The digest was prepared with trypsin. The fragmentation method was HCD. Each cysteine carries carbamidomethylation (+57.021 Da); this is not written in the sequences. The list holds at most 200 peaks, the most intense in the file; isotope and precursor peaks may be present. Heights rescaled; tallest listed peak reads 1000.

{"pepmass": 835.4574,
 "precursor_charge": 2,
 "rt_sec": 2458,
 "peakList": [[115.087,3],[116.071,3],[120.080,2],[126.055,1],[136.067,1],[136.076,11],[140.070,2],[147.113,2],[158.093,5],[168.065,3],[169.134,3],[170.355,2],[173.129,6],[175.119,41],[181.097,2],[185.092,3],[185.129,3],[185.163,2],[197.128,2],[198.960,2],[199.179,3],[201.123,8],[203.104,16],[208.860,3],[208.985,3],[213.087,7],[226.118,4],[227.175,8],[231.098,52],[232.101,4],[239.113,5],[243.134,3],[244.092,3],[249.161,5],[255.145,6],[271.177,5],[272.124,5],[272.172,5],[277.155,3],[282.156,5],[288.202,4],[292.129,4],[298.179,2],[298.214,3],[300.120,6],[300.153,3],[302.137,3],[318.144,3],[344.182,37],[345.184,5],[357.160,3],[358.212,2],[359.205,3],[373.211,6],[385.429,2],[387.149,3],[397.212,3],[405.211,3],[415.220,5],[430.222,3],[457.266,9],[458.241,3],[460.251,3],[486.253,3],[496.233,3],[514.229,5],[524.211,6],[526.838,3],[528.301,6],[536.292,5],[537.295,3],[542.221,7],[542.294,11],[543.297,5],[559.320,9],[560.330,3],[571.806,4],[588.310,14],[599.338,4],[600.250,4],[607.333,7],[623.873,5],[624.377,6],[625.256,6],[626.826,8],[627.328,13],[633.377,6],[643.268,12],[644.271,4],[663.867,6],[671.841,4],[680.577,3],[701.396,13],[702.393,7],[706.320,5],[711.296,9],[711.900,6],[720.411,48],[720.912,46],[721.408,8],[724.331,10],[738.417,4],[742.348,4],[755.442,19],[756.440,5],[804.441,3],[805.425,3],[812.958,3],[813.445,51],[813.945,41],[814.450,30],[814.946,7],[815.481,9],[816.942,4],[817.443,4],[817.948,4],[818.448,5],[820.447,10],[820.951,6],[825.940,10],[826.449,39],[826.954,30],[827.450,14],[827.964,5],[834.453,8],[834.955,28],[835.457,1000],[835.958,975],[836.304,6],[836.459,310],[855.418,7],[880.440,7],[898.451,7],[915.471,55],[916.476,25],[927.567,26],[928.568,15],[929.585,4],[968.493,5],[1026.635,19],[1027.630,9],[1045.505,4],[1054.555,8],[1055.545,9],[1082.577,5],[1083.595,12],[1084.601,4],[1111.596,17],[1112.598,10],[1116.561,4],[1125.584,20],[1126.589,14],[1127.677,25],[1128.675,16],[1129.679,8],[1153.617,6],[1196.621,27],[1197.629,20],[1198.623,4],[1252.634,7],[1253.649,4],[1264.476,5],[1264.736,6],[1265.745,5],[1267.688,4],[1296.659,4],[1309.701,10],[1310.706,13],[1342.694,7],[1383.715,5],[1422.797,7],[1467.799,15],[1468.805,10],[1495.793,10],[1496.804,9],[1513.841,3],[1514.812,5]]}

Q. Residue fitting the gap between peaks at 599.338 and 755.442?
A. Difference 156.104, in line with arginine (R) (residue mass 156.101).

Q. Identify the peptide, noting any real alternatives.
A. TELLAARPQMPSSLR, 99%

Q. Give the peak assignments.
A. y1-NH3 at 158.093, int. SL-CO at 173.129, y1 at 175.119, int. PS at 185.092, int. LA at 185.129, int. LL-CO at 199.179, int. SL at 201.123, a2 at 203.104, b2-H2O at 213.087, int. PQ at 226.118, int. LL at 227.175, b2 at 231.098, b2 isotope at 232.101, int. EL at 243.134, y2-NH3 at 271.177, int. PSS at 272.124, y2 at 288.202, int. LLA at 298.214, b3 at 344.182, b3 isotope at 345.184, int. PQM at 357.160, y3-NH3 at 358.212, b4 at 457.266, y8^2+ at 458.241, b5 at 528.301, y9^2+ at 536.292, y5-NH3 at 542.294, y5-NH3 isotope at 543.297, y5 at 559.320, y10^2+ at 571.806, b6 at 599.338, y11^2+ at 607.333, y12^2+ at 663.867, y13-NH3^2+ at 711.900, y13^2+ at 720.411, y13^2+ isotope at 720.912, y13^2+ 2nd isotope at 721.408, b7-NH3 at 738.417, b7 at 755.442, b7 isotope at 756.440, precursor-H2O^2+ at 826.449, precursor-H2O^2+ isotope at 826.954, precursor-H2O^2+ 2nd isotope at 827.450, precursor^2+ at 835.457, precursor^2+ isotope at 835.958, precursor^2+ 2nd isotope at 836.459, y8-NH3 at 898.451, y8 at 915.471, y8 isotope at 916.476, y9-NH3 at 1054.555, a10 at 1083.595, a10 isotope at 1084.601, b10 at 1111.596, b10 isotope at 1112.598, y10-NH3 at 1125.584, y10-NH3 isotope at 1126.589, y11-NH3 at 1196.621, y11-NH3 isotope at 1197.629, y11-NH3 2nd isotope at 1198.623, y12-NH3 at 1309.701, y12-NH3 isotope at 1310.706, y13-NH3 at 1422.797, a14 at 1467.799, a14 isotope at 1468.805, b14 at 1495.793, b14 isotope at 1496.804

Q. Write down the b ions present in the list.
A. b2, b3, b4, b5, b6, b7, b10 and b14.

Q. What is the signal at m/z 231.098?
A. Peak at m/z 231.098, assigned b2: the first 2 residues (TE), charge 1+.

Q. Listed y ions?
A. y1, y2, y5, y8, y9, y10, y11, y12 and y13.

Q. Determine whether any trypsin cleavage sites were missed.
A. No missed cleavages.